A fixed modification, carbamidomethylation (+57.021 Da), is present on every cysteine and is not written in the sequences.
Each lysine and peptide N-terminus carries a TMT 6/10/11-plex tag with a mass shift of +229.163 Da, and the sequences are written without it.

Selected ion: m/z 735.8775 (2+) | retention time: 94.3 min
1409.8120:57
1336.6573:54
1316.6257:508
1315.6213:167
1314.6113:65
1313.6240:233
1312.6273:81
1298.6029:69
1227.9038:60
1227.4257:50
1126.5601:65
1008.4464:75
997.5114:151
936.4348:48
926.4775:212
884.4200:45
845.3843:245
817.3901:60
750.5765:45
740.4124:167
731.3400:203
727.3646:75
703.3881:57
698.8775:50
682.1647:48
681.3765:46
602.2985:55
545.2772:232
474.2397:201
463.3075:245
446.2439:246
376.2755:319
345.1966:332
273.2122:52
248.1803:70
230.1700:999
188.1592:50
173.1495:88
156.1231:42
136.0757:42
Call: DEAGENYSK
Est. probability: 99%
Mods: only the fixed ones
Formula: C57[13C]8H101N13[15N]2O23
Theoretical neutral mass: 1469.7404 Da
Mass error: +0.0 ppm
Backbone bonds with an ion: 8 of 8
Protein: Spermatid perinuclear RNA-binding protein (STRBP, Q96SI9)
Position in protein: 67-75
Organism: Homo sapiens
Neutral mass: 1469.740 Da
Stretches of unproven order: none
What each peak is:
- 376.2755: y(1)
- 463.3075: y(2)
- 740.4124: y(4)
- 926.4775: y(6)
- 997.5114: y(7)
- 1126.5601: y(8)
- 345.1966: b(1)
- 474.2397: b(2)
- 545.2772: b(3)
- 602.2985: b(4)
- 731.3400: b(5)
- 845.3843: b(6)
- 1008.4464: b(7)
- 446.2439: a(2)
- 817.3901: a(6)
- 727.3646: p-NH3 2+
- 136.0757: Imm-Y
- 230.1700: whole tag

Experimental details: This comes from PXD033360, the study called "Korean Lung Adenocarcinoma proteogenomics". Organism: Homo sapiens. The sample: material: lung tissue; clinical group: never-smoker lung adenocarcinoma without EGFR or ALK alteration; extract: tryptic peptides, high-pH reversed-phase fraction, global proteome; fraction: 9. Digested with trypsin. MS instrument: Q Exactive | fragmentation: HCD.